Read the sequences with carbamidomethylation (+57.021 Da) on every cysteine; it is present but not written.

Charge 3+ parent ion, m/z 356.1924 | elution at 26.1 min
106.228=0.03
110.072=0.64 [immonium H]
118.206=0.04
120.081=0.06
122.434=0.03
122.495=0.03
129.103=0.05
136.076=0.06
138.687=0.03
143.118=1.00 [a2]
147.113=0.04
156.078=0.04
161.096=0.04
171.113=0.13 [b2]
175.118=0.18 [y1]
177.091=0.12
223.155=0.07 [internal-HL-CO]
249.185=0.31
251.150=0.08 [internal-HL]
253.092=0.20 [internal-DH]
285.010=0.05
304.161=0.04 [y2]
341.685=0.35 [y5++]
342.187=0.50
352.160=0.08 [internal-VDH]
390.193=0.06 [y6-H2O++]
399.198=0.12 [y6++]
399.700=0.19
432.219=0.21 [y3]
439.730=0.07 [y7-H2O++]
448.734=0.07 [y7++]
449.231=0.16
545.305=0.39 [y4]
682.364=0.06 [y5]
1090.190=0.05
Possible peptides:
1. GLVDHLQER, confident
Modified residues: none; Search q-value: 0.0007; Order taken from the database: G1-L2

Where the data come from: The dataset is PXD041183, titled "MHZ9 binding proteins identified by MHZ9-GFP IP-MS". Sample from Oryza sativa. Sample conditions: material: etiolated seedlings; treatment: ethylene; dose: 10 μL/L; time: 8 h ethylene, 2-day-old seedlings; extract: GFP-Trap immunoprecipitation. The sample was digested using trypsin. The instrument used was Q Exactive.